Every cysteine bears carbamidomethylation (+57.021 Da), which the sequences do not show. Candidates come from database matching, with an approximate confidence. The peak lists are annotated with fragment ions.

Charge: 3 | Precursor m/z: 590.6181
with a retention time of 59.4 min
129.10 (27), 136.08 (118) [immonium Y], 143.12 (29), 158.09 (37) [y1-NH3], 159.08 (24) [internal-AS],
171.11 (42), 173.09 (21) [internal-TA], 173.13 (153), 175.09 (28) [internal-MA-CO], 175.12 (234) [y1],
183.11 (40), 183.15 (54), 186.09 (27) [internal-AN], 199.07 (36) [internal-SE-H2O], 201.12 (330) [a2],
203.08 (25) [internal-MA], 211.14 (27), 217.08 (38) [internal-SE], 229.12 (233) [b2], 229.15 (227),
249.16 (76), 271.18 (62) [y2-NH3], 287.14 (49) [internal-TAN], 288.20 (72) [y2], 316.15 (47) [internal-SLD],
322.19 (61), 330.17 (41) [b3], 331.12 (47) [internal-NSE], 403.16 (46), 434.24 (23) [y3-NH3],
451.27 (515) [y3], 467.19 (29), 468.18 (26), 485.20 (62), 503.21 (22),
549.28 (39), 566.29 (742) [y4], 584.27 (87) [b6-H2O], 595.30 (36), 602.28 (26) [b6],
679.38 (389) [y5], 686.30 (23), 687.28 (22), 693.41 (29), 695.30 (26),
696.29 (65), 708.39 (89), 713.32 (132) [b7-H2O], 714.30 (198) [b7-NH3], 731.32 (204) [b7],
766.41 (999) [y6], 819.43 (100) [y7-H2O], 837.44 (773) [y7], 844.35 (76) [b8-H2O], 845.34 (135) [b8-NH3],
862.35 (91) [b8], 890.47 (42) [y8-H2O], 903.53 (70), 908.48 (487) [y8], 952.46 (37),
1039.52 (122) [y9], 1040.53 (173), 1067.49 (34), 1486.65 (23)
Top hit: VETANSEMAASLDYLR, 99%
Modified residues: none; Molecular formula: C74H120N20O28S; Calculated monoisotopic mass: 1768.8302 Da; Precursor error: +1.3 ppm; Share of listed intensity explained: 81%; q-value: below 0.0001; Order not fixed by the main ion series: V1-E2, A4-S6

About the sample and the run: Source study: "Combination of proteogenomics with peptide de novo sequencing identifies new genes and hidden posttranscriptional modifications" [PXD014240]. Sample species: Sordaria macrospora. Experimental condition: strain: R19027 (wild type); genotype: wild type; genome: PRJNA391581; material: mycelium; time: 7 days; medium: BMM liquid medium; method: trypsin digestion, pH 8. Protein digestion was performed with trypsin.